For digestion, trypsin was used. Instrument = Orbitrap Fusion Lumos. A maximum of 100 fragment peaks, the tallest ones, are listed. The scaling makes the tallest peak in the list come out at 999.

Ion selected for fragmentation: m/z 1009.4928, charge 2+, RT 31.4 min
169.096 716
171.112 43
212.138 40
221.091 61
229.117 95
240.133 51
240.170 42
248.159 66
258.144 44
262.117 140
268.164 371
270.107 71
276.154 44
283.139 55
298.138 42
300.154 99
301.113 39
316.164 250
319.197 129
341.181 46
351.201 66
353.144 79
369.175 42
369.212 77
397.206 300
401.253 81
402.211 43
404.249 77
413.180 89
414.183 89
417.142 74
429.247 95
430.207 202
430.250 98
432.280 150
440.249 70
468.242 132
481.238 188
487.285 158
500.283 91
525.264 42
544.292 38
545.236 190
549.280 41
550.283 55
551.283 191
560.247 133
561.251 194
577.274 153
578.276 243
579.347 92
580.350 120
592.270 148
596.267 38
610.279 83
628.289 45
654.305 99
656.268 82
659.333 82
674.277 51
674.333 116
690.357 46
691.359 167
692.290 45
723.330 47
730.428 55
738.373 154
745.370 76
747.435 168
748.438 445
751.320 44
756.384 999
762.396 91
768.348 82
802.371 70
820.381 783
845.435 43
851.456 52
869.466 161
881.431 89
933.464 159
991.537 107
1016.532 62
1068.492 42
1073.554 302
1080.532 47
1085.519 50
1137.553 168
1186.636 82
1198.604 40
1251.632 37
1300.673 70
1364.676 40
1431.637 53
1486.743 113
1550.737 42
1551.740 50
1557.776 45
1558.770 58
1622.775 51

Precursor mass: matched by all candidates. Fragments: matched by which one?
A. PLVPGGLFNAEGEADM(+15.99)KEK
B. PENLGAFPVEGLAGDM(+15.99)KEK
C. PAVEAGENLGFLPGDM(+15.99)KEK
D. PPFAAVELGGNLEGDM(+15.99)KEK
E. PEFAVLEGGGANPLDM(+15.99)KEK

C: PAVEAGENLGFLPGDM(+15.99)KEK.

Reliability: 99%
Explained peaks:
m/z 276.15: y2
m/z 404.25: y3
m/z 551.28: y4
m/z 723.33: y6
m/z 820.38: y7
m/z 933.46: y8
m/z 1080.53: y9
m/z 1137.55: y10
m/z 1364.68: y12
m/z 1550.74: y14
m/z 169.10: b2
m/z 268.16: b3
m/z 397.21: b4
m/z 468.24: b5
m/z 525.26: b6
m/z 654.31: b7
m/z 768.35: b8
m/z 881.43: b9
m/z 1085.52: b11
m/z 1198.60: b12
m/z 258.14: y2-H2O
m/z 487.29: y4-CH4SO
m/z 659.33: y6-CH4SO
m/z 756.38: y7-CH4SO
m/z 802.37: y7-H2O
m/z 869.47: y8-CH4SO
m/z 1016.53: y9-CH4SO
m/z 1073.55: y10-CH4SO
m/z 1186.64: y11-CH4SO
m/z 1300.67: y12-CH4SO
m/z 674.33: y12-NH3(2+)
m/z 1486.74: y14-CH4SO
m/z 1557.78: y15-CH4SO
m/z 751.32: b8-NH3
m/z 1068.49: b11-NH3
m/z 240.17: a3
m/z 369.21: a4
m/z 440.25: a5
m/z 270.11: internal-PGD
m/z 300.15: internal-AVE
m/z 301.11: internal-GEN
m/z 417.14: internal-PGDM(+15.99)
m/z 545.24: internal-PGDM(+15.99)K
m/z 674.28: internal-PGDM(+15.99)KE
m/z 1551.74: y14+i
m/z 1558.77: y15-CH4SO+i